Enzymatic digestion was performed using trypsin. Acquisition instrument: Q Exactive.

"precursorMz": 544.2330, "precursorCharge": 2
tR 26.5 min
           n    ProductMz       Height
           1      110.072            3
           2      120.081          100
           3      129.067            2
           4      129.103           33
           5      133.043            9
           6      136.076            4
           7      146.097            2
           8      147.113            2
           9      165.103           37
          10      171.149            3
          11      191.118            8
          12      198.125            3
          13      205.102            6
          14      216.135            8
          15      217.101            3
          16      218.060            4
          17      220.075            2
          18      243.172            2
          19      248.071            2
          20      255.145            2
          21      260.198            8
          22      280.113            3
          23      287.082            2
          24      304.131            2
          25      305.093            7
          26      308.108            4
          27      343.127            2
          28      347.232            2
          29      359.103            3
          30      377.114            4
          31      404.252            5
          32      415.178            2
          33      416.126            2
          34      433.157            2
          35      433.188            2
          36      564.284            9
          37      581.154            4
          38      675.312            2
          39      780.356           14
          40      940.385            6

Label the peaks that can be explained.
m/z 260.198: y2 +KL
m/z 347.232: y3 +S
m/z 404.252: y4 +G
m/z 564.284: y5 +C[Carbamidomethyl]
m/z 780.356: y7 +SE
m/z 940.385: y8 +C[Carbamidomethyl]
m/z 308.108: b2 +FC[Carbamidomethyl]
m/z 243.172: y2-NH3
m/z 675.312: y6-H2O
m/z 280.113: a2
m/z 198.125: int SK-H2O
m/z 216.135: int SK
m/z 218.060: int C[Carbamidomethyl]G
m/z 220.075: int C[Carbamidomethyl]S-CO
m/z 248.071: int C[Carbamidomethyl]S
m/z 287.082: int C[Carbamidomethyl]GS-H2O
m/z 305.093: int C[Carbamidomethyl]GS
m/z 359.103: int C[Carbamidomethyl]SE-H2O
m/z 377.114: int C[Carbamidomethyl]SE
m/z 433.188: int C[Carbamidomethyl]GSK
m/z 120.081: imm F
m/z 133.043: imm C(cam)

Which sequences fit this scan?
FC[Carbamidomethyl]SEC[Carbamidomethyl]GSKL [99%]